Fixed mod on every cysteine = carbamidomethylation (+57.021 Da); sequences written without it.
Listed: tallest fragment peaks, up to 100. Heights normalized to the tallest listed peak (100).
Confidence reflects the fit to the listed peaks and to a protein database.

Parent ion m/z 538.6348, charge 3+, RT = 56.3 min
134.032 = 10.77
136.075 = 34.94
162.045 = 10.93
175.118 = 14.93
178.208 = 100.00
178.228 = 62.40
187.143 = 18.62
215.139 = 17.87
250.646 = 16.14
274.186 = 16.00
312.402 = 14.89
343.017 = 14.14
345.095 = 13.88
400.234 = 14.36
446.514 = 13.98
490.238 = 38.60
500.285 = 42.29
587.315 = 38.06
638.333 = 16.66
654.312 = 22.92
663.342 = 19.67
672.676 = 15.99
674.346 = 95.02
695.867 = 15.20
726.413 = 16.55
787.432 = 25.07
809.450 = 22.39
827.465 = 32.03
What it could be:
1. IEK[GG]GALTLSSPEVR, probability 99%
Modified residues: a diglycine remnant of ubiquitin on K3
Monoisotopic mass: 1612.8784 Da
Precursor mass error: +2.6 ppm
Cleavages seen: 7 of 13
Protein match: Exosome complex exonuclease RRP44 (DIS3, Q9Y2L1)
Annotated peaks:
* 175.118 = y1
* 274.186 = y2
* 500.285 = y4
* 250.646 = y4 2+
* 587.315 = y5
* 674.346 = y6
* 787.432 = y7
* 726.413 = b6
* 827.465 = b7
* 809.450 = b7-H2O
* 215.139 = a2

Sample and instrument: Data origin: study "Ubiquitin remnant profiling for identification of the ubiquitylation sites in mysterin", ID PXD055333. Derived from Homo sapiens. The sample: strain: HEK293T; material: cells; genotype: mysterin ATPase mutant (K2426A/K2775A) overexpression; extract: K-ε-GG ubiquitin remnant peptide enrichment. Peptides were produced with trypsin as the protease. Which instrument and fragmentation? Orbitrap Fusion Lumos and HCD.